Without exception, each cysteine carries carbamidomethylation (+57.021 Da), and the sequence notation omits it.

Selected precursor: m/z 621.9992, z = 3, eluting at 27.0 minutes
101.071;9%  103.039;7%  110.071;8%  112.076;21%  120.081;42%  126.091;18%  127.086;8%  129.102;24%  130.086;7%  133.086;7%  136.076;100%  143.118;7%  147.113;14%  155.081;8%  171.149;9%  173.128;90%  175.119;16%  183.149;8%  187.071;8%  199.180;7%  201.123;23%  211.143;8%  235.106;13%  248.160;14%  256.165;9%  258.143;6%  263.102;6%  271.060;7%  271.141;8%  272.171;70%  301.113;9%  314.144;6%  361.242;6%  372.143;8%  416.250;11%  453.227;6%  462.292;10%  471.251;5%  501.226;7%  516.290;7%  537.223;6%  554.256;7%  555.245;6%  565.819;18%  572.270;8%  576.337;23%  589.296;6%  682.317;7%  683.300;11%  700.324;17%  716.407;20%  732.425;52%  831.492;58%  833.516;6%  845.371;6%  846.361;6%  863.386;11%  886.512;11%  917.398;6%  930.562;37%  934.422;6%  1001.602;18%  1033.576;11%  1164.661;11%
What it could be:
* SLGENAQYAVVK[+27.9949]NTLTK	strong, 90%
Bonds covered: 14 of 16 | Source protein: Large ribosomal subunit protein uL10 (rplJ, P41103)
Fragment assignments:
y1: 147.113
y2: 248.160
y3: 361.242
y4: 462.292
y5: 576.337
y6: 732.425
y7: 831.492
y7(2+): 416.250
y8: 930.562
y9: 1001.602
y10: 1164.661
b2: 201.123
b3: 258.143
b5: 501.226
b6: 572.270
b7: 700.324
b8: 863.386
b9: 934.422
y1-H2O: 129.102
y1-NH3: 130.086
b6-H2O: 554.256
b6-NH3: 555.245
b7-H2O: 682.317
b7-NH3: 683.300
b8-H2O: 845.371
b8-NH3: 846.361
b9-NH3: 917.398
a2: 173.128
int(GE): 187.071
int(YA): 235.106
int(VK[+27.9949]): 256.165
int(K[+27.9949]N): 271.141
int(GEN): 301.113
int(NAQ): 314.144
imm. Q: 101.071
imm. Y: 136.076

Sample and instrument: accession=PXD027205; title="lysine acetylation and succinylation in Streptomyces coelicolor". This one is from Streptomyces coelicolor. Recorded for this sample: strain: M145; material: mycelium cells; medium: TSB with 50 mM glucose; time: log phase, 2 days. The digesting enzyme was trypsin. Which instrument and fragmentation? Q Exactive HF-X and HCD.